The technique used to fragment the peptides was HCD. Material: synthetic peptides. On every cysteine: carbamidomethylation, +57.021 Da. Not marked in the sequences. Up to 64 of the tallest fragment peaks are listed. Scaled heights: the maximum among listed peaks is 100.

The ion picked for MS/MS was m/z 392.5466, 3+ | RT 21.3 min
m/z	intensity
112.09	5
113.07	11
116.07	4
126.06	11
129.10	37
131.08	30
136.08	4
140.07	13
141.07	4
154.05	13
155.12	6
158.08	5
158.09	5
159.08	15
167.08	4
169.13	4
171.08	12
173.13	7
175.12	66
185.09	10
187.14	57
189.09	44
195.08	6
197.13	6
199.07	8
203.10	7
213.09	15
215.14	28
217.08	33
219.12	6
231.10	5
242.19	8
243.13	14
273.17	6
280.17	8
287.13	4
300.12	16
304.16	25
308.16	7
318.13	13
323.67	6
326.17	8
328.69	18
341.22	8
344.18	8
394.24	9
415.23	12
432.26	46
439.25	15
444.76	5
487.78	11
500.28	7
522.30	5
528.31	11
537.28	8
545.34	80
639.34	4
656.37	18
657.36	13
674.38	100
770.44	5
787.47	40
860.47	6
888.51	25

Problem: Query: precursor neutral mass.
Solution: In daltons, 1174.618, from (m/z − 1.00728) × 3.

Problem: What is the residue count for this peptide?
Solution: The peptide has 10 residues.

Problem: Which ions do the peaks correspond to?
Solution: y1 +R (175.12); y2 +E (304.16); y3 +K (432.26); y4 +L (545.34); y4 2+ (273.17); y5 +E (674.38); y6 +L (787.47); y6 2+ (394.24); y7 +T (888.51); y7 2+ (444.76); b2 +AS (159.08); y1-NH3 (158.09); y2-NH3 (287.13); y3-NH3 (415.23); y4-NH3 (528.31); y5-H2O (656.37); y5-H2O 2+ (328.69); y6-NH3 (770.44); y8-H2O 2+ (500.28); b2-H2O (141.07); a2 (131.08); internal TL-CO (187.14); internal SE-CO (189.09); internal TL-H2O (197.13); internal SE-H2O (199.07); internal ET-CO (203.10); internal ET-H2O (213.09); internal TL (215.14); internal SE (217.08); internal ET (231.10); internal LK (242.19); internal LE (243.13); internal SET-H2O (300.12); internal SET (318.13); internal ETL-H2O (326.17); internal ETL (344.18); immonium R-NH3 (112.09)

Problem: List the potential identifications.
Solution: ASETLELKER
Confidence: firm, 99%

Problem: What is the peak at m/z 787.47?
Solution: Ion: y6. m/z: 787.47. Corresponds to the last 6 residues (LELKER), charge 1+.

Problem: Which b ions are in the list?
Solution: b2.

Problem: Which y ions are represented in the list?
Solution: y1, y2, y3, y4, y5, y6 and y7.